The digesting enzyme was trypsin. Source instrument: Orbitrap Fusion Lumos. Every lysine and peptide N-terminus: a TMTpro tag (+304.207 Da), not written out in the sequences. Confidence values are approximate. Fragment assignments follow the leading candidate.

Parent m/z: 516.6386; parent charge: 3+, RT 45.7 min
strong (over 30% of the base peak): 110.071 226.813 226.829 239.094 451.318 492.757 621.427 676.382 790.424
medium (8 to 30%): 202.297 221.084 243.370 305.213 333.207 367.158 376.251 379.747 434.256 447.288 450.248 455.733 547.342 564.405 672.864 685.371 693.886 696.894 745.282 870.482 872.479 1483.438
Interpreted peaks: 451.318 -> y1, 564.405 -> y2, 621.427 -> y3, 379.747 -> y4^2, 434.256 -> b1, 547.342 -> b2, 676.382 -> b3, 790.424 -> b4, 492.757 -> b6^2, 455.733 -> b5-17^2, 110.071 -> imm H, 305.213 -> whole tag
Top hit: Q[Deamidated]LENHGLK
Certainty: 99%
Matched intensity: 47%
Backbone bonds with an ion: 7 of 7
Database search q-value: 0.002
From protein: Lon protease (lon, Q6MH16)
Protein's organism: Bdellovibrio bacteriovorus
Precursor neutral mass: 1546.894 Da
Residues whose order the peaks leave open: none